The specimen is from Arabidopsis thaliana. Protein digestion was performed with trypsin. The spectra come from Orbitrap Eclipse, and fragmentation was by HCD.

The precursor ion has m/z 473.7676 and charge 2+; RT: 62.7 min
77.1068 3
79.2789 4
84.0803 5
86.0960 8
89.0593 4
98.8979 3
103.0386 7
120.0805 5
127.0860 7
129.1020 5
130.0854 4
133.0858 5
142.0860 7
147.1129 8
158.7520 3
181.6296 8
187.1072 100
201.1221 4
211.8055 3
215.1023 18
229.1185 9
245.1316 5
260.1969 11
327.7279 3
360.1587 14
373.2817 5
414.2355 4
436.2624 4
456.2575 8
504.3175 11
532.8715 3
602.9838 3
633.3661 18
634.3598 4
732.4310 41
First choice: DVVEMLLK [very high]
Calculated mass: 945.5205 Da
Backbone bonds with an ion: 6 of 7
Marked peaks: 84.0803 [K-17 immonium]; 86.0960 [L/I immonium]; 129.1020 [y(1)-18]; 130.0854 [y(1)-17]; 147.1129 [y(1)]; 187.1072 [a(2)]; 201.1221 [internal-VE-28]; 215.1023 [b(2)]; 229.1185 [internal-VE]; 245.1316 [internal-ML]; 260.1969 [y(2)]; 360.1587 [internal-VEM]; 373.2817 [y(3)]; 504.3175 [y(4)]; 633.3661 [y(5)]; 732.4310 [y(6)]